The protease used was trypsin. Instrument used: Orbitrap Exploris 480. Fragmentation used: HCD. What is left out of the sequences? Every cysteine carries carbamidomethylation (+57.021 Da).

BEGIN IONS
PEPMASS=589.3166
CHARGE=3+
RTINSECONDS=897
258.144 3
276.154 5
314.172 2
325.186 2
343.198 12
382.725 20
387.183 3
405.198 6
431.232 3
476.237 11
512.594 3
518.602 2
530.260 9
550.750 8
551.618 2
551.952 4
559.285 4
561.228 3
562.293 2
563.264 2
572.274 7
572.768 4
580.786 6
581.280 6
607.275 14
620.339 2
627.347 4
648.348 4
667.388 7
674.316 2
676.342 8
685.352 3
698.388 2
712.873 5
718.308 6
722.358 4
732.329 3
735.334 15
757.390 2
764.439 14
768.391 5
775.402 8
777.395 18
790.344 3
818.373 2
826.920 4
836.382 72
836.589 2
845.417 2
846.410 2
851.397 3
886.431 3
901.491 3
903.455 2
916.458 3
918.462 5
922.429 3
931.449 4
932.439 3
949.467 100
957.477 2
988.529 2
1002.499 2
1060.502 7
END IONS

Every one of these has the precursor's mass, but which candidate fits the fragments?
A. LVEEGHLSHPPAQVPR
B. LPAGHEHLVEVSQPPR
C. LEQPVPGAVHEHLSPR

Which one? A, LVEEGHLSHPPAQVPR. b and y ions that find a matching peak: 10 for A, 1 for B and 2 for C.

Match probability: 0.99
Fragment matches:
667.388 → y6
764.439 → y7
382.725 → y7++
901.491 → y8
988.529 → y9
648.348 → y12++
712.873 → y13++
777.395 → y14++
518.602 → y14+++
826.920 → y15++
551.618 → y15+++
1002.499 → b9
768.391 → y14-H2O++
551.952 → y15+++ isotope
Probably co-isolated: TQITQMAEEK, 2+, precursor 589.79. Ions: y2 276.154, b3 343.198, y3 405.198, y4 476.237, y5 607.275, y6 735.334, y7 836.382, y8 949.467